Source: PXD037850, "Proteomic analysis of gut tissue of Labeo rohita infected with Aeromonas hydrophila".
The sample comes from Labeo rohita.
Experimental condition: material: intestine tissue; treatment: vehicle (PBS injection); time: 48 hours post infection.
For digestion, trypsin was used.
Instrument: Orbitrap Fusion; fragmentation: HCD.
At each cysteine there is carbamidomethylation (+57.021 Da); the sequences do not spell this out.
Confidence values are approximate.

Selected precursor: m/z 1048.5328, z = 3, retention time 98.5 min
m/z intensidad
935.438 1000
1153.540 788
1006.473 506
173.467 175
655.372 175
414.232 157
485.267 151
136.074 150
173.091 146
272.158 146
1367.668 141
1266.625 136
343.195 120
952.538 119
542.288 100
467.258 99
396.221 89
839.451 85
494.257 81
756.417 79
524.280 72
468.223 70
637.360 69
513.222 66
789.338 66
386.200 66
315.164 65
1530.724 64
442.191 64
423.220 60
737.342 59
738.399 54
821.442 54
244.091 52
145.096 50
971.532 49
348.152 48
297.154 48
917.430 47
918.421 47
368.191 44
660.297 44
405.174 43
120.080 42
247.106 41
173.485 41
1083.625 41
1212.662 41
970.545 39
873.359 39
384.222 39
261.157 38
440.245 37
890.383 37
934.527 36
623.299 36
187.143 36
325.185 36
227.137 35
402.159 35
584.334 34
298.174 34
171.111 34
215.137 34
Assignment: TAVAAAGLTTLLENEGTYTIFAPTNEAFEK
Confidence: confident
Close rivals: none found
Modified residues: none; Formula: C141H219N33O48; Matched intensity: 83%; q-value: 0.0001; Protein match: Transforming growth factor-beta-induced protein ig-h3 (ROHU_014466, A0A498NUS4); Location: 251-280; Observed mass: 3142.577 Da
Matched peaks: 120.080: F immonium | 136.074: Y immonium | 145.096: a2 | 171.111: int AV | 173.091: b2 | 187.143: int LT-CO | 215.137: int LT | 244.091: int EN | 261.157: int IF | 272.158: b3 | 325.185: b4-H2O | 343.195: b4 | 348.152: int EAF | 396.221: b5-H2O | 402.159: int NEGT | 414.232: b5 | 423.220: y3 | 442.191: int PTNE | 467.258: b6-H2O | 468.223: y8++ | 485.267: b6 | 494.257: y4 | 513.222: int PTNEA | 524.280: b7-H2O | 542.288: b7 | 623.299: y5 | 637.360: b8-H2O | 655.372: b8 | 660.297: int PTNEAF | 737.342: y6 | 756.417: b9 | 839.451: b10-H2O | 917.430: y8-H2O | 935.438: y8 | 952.538: b11-H2O | 970.545: b11 | 1006.473: y9 | 1083.625: b12 | 1153.540: y10 | 1212.662: b13 | 1266.625: y11 | 1367.668: y12 | 1530.724: y13